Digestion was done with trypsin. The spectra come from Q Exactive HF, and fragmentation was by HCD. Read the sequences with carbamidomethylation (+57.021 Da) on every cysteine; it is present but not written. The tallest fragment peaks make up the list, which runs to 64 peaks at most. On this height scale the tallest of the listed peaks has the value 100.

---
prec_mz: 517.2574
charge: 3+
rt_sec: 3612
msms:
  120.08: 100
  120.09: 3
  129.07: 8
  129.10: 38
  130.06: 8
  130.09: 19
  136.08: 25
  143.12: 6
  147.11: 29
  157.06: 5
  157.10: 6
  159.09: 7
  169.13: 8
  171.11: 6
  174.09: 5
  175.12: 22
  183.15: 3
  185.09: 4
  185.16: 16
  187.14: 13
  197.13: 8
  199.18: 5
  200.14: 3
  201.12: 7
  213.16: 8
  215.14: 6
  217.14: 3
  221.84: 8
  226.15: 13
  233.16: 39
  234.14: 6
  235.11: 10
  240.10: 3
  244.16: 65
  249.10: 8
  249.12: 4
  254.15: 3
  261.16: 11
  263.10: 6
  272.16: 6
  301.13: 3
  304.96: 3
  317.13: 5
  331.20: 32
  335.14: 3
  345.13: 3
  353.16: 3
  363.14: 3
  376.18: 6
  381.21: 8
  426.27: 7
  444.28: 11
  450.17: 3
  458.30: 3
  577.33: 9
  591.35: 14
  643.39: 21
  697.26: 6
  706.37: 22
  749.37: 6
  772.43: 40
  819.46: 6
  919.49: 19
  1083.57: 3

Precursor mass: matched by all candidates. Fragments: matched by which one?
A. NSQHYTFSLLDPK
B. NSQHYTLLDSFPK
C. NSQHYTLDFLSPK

NSQHYTLDFLSPK, option C.

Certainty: near certain, 99%
Fragment ions:
  120.08 Imm-F
  129.10 y1-H2O
  130.09 y1-NH3
  136.08 Imm-Y
  147.11 y1
  157.10 y3-H2O 2+
  174.09 a2
  185.09 int. SP
  187.14 int. TL-CO
  197.13 int. TL-H2O
  201.12 int. LS
  215.14 int. TL
  226.15 y2-H2O
  233.16 int. FL-CO
  235.11 int. DF-CO
  244.16 y2
  261.16 int. FL
  263.10 int. DF
  301.13 int. HY
  331.20 y3
  353.16 int. SQH
  376.18 int. LDF
  426.27 y4-H2O
  444.28 y4
  450.17 b4-NH3
  591.35 y5
  706.37 y6
  819.46 y7
  1083.57 y9